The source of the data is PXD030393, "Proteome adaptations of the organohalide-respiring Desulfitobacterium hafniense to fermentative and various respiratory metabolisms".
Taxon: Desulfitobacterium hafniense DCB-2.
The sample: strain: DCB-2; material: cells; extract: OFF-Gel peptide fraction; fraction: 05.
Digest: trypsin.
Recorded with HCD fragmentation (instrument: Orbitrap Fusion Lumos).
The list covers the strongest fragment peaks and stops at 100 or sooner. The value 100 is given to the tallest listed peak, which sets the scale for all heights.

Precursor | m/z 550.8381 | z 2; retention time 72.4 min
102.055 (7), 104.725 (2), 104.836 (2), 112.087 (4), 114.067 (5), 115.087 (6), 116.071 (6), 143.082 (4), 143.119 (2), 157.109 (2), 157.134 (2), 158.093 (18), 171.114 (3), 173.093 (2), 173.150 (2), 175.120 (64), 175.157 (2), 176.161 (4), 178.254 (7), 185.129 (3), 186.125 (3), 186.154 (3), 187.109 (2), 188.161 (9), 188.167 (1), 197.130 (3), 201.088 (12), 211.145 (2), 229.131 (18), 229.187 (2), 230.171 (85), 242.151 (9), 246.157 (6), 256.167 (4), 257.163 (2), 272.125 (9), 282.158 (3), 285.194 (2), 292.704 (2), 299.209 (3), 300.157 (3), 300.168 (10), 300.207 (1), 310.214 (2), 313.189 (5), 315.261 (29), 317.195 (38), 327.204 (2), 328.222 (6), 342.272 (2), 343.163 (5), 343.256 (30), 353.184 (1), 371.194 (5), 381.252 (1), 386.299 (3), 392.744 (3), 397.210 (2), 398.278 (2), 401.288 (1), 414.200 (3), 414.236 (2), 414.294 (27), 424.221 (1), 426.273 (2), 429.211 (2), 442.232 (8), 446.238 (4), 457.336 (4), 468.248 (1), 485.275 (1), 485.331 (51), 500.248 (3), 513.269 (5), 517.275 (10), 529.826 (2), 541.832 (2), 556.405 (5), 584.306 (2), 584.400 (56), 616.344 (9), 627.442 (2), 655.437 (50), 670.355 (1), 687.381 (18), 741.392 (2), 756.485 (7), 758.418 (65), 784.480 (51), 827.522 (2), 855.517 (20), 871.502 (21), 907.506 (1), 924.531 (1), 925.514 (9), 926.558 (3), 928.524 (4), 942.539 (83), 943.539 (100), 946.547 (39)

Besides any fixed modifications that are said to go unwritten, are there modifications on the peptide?
Yes. What should be reported: a TMT 6/10/11-plex tag on the N-terminus.

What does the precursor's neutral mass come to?
Neutral mass: 1099.662 Da; formula: (m/z − 1.00728) × 2.

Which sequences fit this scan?
[+229.1629]-IAAVAEAAR - 99%

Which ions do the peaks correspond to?
102.055,immonium E
112.087,immonium R-NH3
115.087,int(AA-CO)
143.082,int(AA)
143.119,int(AV-CO)
157.109,y1-H2O
158.093,y1-NH3
171.114,int(AV)
173.093,int(AE-CO)
175.120,y1
201.088,int(AE)
229.131,y2-NH3
230.171,tag ion
242.151,int(AAV)
246.157,y2
272.125,int(AEA)
300.157,int(VAE)
300.168,y3-NH3
313.189,int(AAVA)
315.261,a1
317.195,y3
343.163,int(AEAA)
343.256,b1
371.194,int(AVAE)
386.299,a2
414.294,b2
429.211,y4-NH3
446.238,y4
457.336,a3
485.331,b3
500.248,y5-NH3
517.275,y5
541.832,precursor-H2O(2+)
556.405,a4
584.400,b4
616.344,y6
627.442,a5
655.437,b5
670.355,y7-NH3
687.381,y7
741.392,y8-NH3
756.485,a6
758.418,y8
784.480,b6
827.522,a7
855.517,b7
926.558,b8

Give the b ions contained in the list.
b1, b2, b3, b4, b5, b6, b7 and b8.

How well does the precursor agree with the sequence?
Error in ppm: +5.8 (calculated m/z 550.8349).

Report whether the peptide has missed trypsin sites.
No missed cleavages.